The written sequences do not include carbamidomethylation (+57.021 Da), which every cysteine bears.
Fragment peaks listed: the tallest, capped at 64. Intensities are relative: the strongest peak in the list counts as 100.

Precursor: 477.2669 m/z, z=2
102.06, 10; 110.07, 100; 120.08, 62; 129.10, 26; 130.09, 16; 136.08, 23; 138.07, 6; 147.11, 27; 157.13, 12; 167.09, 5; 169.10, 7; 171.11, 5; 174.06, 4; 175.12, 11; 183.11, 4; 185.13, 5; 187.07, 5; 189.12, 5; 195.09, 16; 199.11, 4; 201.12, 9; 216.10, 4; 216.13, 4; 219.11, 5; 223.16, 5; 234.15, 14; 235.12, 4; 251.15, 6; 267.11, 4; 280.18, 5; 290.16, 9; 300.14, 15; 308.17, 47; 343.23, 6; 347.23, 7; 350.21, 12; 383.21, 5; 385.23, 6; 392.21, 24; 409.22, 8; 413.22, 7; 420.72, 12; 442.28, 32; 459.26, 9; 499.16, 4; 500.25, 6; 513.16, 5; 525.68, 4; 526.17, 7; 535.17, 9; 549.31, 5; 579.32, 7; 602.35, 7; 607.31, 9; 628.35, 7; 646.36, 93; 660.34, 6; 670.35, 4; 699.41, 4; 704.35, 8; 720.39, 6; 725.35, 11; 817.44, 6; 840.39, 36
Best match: LGHPAMLSK [almost certain]
Mods: none
Elemental formula: C42H72N12O11S
Monoisotopic mass: 952.5164 Da
Explained intensity: 57%
Termini: one end was not made by the enzyme
Stretches of unproven order: A5-M6
Matched peaks:
| m/z | ion |
|---|---|
| 110.07 | immonium H |
| 129.10 | y(1)-H2O |
| 130.09 | y(1)-NH3 |
| 147.11 | y(1) |
| 167.09 | internal-GH-CO |
| 169.10 | internal-PA |
| 171.11 | b(2) |
| 183.11 | internal-LS-H2O |
| 195.09 | internal-GH |
| 201.12 | internal-LS |
| 216.13 | y(2)-H2O |
| 234.15 | y(2) |
| 280.18 | a(3) |
| 290.16 | b(3)-H2O |
| 300.14 | internal-PAM |
| 308.17 | b(3) |
| 347.23 | y(3) |
| 383.21 | y(7)-H2O^2+ |
| 392.21 | y(7)^2+ |
| 413.22 | internal-PAML |
| 420.72 | y(8)^2+ |
| 500.25 | internal-PAMLS |
| 549.31 | y(5) |
| 607.31 | b(6) |
| 628.35 | y(6)-H2O |
| 646.36 | y(6) |
| 720.39 | b(7) |

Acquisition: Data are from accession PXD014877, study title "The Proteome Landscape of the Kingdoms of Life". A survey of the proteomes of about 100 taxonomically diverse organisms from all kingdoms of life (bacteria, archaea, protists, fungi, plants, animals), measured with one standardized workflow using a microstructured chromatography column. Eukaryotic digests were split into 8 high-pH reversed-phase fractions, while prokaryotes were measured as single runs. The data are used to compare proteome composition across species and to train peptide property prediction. Sample conditions: organism: Gallus gallus; fraction: high-pH fraction 7. Cleavage enzyme: trypsin. Instrument: Q Exactive; fragmentation: HCD.